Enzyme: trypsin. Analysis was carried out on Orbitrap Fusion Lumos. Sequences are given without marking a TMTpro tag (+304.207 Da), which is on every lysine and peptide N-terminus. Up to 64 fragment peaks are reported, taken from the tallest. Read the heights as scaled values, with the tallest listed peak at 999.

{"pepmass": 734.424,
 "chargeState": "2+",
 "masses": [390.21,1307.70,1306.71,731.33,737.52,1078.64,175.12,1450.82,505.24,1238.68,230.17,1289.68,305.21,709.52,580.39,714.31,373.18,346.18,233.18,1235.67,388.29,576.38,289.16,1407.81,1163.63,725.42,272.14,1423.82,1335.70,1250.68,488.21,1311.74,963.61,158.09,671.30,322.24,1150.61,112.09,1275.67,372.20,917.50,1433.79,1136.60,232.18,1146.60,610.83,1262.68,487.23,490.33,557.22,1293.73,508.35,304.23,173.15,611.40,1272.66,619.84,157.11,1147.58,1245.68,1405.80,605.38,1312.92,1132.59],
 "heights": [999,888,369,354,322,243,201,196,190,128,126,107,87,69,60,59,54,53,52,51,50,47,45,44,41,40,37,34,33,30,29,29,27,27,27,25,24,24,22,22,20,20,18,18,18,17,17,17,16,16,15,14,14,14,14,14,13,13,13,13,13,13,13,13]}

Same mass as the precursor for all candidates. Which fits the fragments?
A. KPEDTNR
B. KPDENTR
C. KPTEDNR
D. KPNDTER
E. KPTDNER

A fits best. Matching b and y ions: 9 for A, 6 for B, 5 for C, 4 for D and 4 for E.

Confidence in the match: 0.98
Fragment assignments: 112.09 (R-NH3 immonium), 157.11 (y1-H2O), 158.09 (y1-NH3), 175.12 (y1), 272.14 (y2-NH3), 289.16 (y2), 305.21 (intact tag), 372.20 (y3-H2O), 373.18 (y3-NH3), 390.21 (y3), 487.23 (y4-H2O), 488.21 (y4-NH3), 505.24 (y4), 557.22 (internal-PEDTN), 709.52 (a1), 714.31 (y6-NH3), 725.42 (precursor-H2O^2), 731.33 (y6), 737.52 (b1), 963.61 (b3), 1078.64 (b4), 1293.73 (b6)